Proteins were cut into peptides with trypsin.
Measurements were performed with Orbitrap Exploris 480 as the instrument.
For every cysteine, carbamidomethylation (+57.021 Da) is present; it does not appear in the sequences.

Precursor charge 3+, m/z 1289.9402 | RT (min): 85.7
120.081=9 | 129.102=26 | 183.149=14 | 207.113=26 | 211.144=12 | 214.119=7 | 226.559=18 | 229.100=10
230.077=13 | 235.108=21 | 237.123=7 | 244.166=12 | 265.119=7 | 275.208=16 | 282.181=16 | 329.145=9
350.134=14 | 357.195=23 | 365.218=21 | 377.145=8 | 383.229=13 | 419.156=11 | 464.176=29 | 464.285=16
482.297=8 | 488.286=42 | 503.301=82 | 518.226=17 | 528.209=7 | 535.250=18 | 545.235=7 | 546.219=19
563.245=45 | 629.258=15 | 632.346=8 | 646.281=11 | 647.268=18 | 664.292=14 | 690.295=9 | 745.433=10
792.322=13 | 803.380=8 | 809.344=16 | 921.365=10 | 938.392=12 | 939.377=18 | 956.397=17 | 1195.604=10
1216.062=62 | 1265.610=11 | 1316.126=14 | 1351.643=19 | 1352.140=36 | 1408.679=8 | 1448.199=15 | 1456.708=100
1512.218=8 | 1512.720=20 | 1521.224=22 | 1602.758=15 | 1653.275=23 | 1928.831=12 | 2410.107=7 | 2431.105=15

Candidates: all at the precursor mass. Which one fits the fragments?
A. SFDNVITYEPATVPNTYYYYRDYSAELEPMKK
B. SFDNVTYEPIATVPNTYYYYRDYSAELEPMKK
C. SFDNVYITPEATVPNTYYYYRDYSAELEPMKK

Selected: B, SFDNVTYEPIATVPNTYYYYRDYSAELEPMKK.

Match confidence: secure
Annotated peaks: F immonium (120.081); y1-H2O (129.102); int PI-CO (183.149); a2 (207.113); int PI (211.144); int NV (214.119); int PM (229.100); int DN (230.077); b2 (235.108); int TY-CO (237.123); int TY (265.119); y2 (275.208); int PIA (282.181); int DNV (329.145); b3 (350.134); int PMK (357.195); int FDN (377.145); int PIAT (383.229); b4 (464.176); int PIATV (482.297); y4 (503.301); a5 (535.250); b5-H2O (545.235); b5-NH3 (546.219); b5 (563.245); y5 (632.346); b6-H2O (646.281); b6-NH3 (647.268); b6 (664.292); y6 (745.433); b7-H2O (809.344); b8-H2O (938.392); b8-NH3 (939.377); b8 (956.397); y10 (1195.604); y19^2+ (1216.062); y20^2+ (1265.610); y21^2+ (1316.126); y22^2+ (1351.643); y22^2+ M+1 (1352.140); y24-NH3^2+ (1448.199); y24^2+ (1456.708); y25-H2O^2+ (1512.218); y25-NH3^2+ (1512.720); y25^2+ (1521.224); y26^2+ (1602.758); y27^2+ (1653.275); y19 (2431.105)